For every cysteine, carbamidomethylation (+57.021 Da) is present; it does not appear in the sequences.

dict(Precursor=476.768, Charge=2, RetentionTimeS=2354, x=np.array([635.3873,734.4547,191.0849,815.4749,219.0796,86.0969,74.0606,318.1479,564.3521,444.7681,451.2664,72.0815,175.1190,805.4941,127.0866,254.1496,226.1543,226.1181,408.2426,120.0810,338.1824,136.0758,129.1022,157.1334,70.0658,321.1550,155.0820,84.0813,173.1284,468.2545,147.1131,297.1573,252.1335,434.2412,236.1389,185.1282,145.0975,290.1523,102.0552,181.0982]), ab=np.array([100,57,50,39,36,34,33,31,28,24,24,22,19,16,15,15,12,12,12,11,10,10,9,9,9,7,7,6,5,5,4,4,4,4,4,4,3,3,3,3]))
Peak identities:
immonium V: 72.08
immonium L/I: 86.10
immonium Y: 136.08
b2-CH4SO: 155.08
internal AL-CO: 157.13
y1: 175.12
internal AL: 185.13
a2: 191.08
b2: 219.08
b3-CH4SO: 254.15
a3: 290.15
b3: 318.15
y2-NH3: 321.16
y2: 338.18
y3-NH3: 434.24
prec-CH4SO^2: 444.77
y3: 451.27
prec-NH3^2: 468.25
y4: 564.35
y5: 635.39
y6: 734.45
y7: 805.49
ID: M[Oxidation]AVALLYR, probability 99%
Intensity explained: 73%; Neutral mass: 951.521 Da; Peptide ends: one end was not made by the enzyme; Order taken from the database: none

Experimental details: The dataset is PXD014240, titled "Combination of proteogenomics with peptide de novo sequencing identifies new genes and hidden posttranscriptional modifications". This one is from Sordaria macrospora. Recorded for this sample: strain: R19027 (wild type); genotype: wild type; genome: PRJNA391581; material: mycelium; time: 7 days; medium: BMM liquid medium; method: trypsin digestion, pH 8. The enzyme used for digestion was trypsin.